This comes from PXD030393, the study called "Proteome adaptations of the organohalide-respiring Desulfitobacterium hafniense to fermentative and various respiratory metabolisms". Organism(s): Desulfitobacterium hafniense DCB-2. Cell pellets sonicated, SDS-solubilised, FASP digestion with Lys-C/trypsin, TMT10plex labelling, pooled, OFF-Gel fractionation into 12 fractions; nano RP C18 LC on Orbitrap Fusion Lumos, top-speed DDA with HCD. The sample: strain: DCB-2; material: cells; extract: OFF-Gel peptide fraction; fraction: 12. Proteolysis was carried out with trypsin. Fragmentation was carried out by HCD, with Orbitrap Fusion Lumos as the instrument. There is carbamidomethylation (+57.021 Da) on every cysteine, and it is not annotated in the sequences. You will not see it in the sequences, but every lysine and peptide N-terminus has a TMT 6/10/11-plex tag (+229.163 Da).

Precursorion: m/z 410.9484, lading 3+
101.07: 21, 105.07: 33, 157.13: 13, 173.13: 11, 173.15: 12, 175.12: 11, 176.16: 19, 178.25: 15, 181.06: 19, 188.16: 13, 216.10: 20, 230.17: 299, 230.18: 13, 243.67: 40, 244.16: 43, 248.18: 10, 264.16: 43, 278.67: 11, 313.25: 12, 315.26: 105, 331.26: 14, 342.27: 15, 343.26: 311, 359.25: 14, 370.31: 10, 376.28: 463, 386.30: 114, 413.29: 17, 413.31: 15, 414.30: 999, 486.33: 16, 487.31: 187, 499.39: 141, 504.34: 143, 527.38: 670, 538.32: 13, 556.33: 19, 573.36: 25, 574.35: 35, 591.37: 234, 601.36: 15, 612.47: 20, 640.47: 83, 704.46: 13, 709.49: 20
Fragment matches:
- b2, 414.30
- b3, 527.38
- y1, 376.28
- b1, 343.26
- cleaved tag, 230.17
- y3, 591.37
- y2-NH3, 487.31
- y2, 504.34
- a3, 499.39
- a2, 386.30
- a1, 315.26
- b4, 640.47
- y2-NH3++, 244.16
- y3-NH3, 574.35
- y3-H2O, 573.36
- imm(Q), 101.07
- SQ internal, 216.10
- b5-H2O, 709.49
- a4, 612.47
- y2-H2O, 486.33
- y1-NH3, 359.25
- y4, 704.46
Shortlist:
1. LALLSQK (near certain)
Molecular formula: C51[13C]8H105N11[15N]2O14 | Precursor mass error: +9.8 ppm | Intensity explained: 91% | Bonds covered: 6 of 6 | Precursor neutral mass: 1229.823 Da | Stretches of unproven order: none